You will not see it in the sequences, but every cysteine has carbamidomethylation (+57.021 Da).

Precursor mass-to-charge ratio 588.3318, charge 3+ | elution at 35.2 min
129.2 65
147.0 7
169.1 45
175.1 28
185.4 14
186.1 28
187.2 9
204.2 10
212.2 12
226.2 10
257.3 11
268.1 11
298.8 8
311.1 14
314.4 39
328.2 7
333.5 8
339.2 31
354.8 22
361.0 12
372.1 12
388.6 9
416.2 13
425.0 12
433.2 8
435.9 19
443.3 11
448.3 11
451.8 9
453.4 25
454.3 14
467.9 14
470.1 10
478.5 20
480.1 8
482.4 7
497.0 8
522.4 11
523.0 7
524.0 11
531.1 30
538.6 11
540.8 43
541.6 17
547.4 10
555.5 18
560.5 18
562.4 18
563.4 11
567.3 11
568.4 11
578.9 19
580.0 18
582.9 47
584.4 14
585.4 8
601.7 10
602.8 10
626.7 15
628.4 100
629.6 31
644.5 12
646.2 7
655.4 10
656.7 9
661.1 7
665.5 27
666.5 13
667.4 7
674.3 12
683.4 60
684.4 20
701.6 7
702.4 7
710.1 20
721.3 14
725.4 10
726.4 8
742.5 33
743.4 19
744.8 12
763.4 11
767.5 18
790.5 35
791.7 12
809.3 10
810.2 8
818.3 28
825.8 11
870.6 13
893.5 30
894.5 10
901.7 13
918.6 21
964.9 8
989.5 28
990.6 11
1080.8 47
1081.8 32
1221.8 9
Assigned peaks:
175.1  y1+
628.4  y6+
742.5  y7+
870.6  y8+
435.9  y8++
1080.8  y10+
540.8  y10++
674.3  y13++
710.1  y14++
767.5  y15++
416.2  b4+
257.3  b5++
584.4  b6+
683.4  b7+
893.5  b9+
212.2  b2-H2O+
328.2  b3-NH3+
567.3  b6-NH3+
629.6  y6+ M+1
684.4  b7+ M+1
743.4  y7+ M+1
894.5  b9+ M+1
1081.8  y10+ M+1
Call: KTDAPAVPLKNPGLADR
Reliability: 99%
Molecular formula: C77H131N23O24
Precursor error: -0.1 ppm
Matched intensity: 34%
Bonds covered: 10 of 16
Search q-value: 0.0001
Neutral mass: 1761.974 Da
Order not shown by the fragments: K1-T2, P8-L9, P12-D16

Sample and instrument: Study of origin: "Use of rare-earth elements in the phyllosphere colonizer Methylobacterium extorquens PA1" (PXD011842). organism=Methylorubrum extorquens PA1. Peptides were produced with trypsin as the protease. Instrument: Orbitrap Fusion (fragmentation by HCD). Fragment tolerance: 0.5 m/z.